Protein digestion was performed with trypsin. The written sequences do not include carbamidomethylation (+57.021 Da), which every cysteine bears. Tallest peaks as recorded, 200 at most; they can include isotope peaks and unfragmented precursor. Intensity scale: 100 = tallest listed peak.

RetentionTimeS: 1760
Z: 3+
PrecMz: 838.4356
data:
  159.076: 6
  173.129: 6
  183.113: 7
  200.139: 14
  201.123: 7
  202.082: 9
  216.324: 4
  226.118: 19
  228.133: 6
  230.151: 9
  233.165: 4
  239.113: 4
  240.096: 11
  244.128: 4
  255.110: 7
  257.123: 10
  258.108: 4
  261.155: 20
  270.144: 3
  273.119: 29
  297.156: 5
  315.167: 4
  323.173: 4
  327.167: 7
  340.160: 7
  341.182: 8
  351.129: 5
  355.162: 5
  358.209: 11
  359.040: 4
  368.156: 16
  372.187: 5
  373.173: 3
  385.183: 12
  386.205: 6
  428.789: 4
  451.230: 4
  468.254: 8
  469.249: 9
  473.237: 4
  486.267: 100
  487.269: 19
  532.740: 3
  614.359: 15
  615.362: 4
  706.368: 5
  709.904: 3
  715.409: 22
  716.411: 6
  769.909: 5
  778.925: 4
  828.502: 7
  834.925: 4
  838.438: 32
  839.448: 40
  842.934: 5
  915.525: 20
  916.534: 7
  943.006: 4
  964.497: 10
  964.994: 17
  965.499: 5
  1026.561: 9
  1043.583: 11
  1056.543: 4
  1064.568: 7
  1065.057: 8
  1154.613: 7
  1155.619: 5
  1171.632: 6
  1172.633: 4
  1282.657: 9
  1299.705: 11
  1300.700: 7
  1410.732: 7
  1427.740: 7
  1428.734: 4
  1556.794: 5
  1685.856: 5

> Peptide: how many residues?
23 residues in total.

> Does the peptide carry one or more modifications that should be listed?
No, there is none to report.

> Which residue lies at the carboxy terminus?
Lysine [K].

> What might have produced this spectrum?
#1 ASNISLGSVEQQQQQSITKPQNK (99%)

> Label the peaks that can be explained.
159.076 b2, 173.129 internal IS-CO, 183.113 internal IS-H2O, 200.139 internal NI-CO, 201.123 internal IS, 202.082 internal SN, 226.118 internal PQ, 228.133 internal NI, 230.151 internal TK, 240.096 internal EQ-H2O, 244.128 y2-NH3, 255.110 b3-H2O, 257.123 internal QQ, 258.108 internal EQ, 261.155 y2, 273.119 b3, 297.156 internal SNI-H2O, 315.167 internal SNI, 340.160 internal PQN, 358.209 y6^2, 372.187 y3-NH3, 373.173 internal GSVE, 385.183 internal QQQ, 386.205 b4, 468.254 y4-H2O, 469.249 y4-NH3, 473.237 b5, 486.267 y4, 487.269 y4 iso1, 614.359 y5, 615.362 y5 iso1, 715.409 y6, 716.411 y6 iso1, 769.909 y13-NH3^2, 828.502 y7, 838.438 parent^3, 842.934 y14^2, 915.525 y8, 916.534 y8 iso1, 964.497 y17^2, 964.994 y17^2 iso1, 965.499 y17^2 iso2, 1026.561 y9-NH3, 1043.583 y9, 1064.568 y19^2, 1154.613 y10-NH3, 1155.619 y10-NH3 iso1, 1171.632 y10, 1172.633 y10 iso1, 1282.657 y11-NH3, 1299.705 y11, 1300.700 y11 iso1, 1410.732 y12-NH3, 1427.740 y12, 1428.734 y12 iso1